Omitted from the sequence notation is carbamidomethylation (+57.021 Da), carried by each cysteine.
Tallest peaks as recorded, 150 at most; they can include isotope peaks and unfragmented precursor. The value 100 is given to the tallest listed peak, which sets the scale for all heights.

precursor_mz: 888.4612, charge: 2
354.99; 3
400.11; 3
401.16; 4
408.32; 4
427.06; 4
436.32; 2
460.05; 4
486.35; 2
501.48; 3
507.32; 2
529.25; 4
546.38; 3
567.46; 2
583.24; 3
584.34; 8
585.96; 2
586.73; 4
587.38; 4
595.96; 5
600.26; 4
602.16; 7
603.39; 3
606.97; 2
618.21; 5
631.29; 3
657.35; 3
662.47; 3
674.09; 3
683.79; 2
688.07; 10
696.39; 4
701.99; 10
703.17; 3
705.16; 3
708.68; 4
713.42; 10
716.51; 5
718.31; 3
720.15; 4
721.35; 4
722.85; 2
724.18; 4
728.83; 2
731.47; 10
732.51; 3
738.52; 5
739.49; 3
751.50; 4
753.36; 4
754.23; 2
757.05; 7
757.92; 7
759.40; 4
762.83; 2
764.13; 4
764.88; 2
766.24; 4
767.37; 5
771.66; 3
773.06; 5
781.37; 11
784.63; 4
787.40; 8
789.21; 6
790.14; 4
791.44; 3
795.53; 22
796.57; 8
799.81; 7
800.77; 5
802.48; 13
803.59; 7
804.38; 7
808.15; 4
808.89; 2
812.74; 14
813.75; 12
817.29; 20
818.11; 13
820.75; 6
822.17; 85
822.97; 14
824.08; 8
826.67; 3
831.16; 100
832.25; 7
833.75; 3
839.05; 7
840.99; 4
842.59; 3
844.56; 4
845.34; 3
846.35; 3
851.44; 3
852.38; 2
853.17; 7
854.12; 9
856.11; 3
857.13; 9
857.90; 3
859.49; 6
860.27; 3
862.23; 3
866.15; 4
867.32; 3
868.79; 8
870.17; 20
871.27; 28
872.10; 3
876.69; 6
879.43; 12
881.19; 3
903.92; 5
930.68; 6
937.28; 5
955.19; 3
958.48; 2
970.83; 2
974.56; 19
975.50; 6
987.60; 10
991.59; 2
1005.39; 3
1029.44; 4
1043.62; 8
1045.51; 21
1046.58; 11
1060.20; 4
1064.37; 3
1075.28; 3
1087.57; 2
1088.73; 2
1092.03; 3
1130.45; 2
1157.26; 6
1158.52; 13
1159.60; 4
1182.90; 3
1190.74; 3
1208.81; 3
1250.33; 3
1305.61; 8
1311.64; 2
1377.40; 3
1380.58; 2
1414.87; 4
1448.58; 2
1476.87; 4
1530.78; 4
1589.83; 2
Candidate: LTGQAFIAGQSTDKGNAP (99%)
PTMs: none; Precursor mass error: +12.9 ppm; Bond coverage: 10 of 17; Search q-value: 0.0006; Order not fixed by the main ion series: L1-T2, G3-A5, S11-D13, K14-N16
Labelled peaks: 831.16 = b17(2+), 822.17 = b17-H2O(2+), 795.53 = b16(2+), 1045.51 = y11, 974.56 = y10, 802.48 = b8, 1158.52 = y12, 879.43 = p-H2O(2+), 781.37 = y16(2+), 1046.58 = y11 M+1, 987.60 = b10, 713.42 = b7-H2O, 731.47 = b7, 1305.61 = y13, 803.59 = b8 M+1, 859.49 = b9, 975.50 = y10 M+1, 600.26 = b6-H2O, 1159.60 = y12 M+1, 732.51 = b7 M+1, 1589.83 = b16, 486.35 = y5

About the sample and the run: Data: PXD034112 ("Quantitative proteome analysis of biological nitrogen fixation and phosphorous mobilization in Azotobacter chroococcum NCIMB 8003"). The sample: organism: Azotobacter chroococcum; strain: NCIMB 8003; material: cells. Digestion was done with trypsin. How were the spectra acquired? On Orbitrap Fusion, using CID. MS2 resolution: low (0.5 m/z tolerance).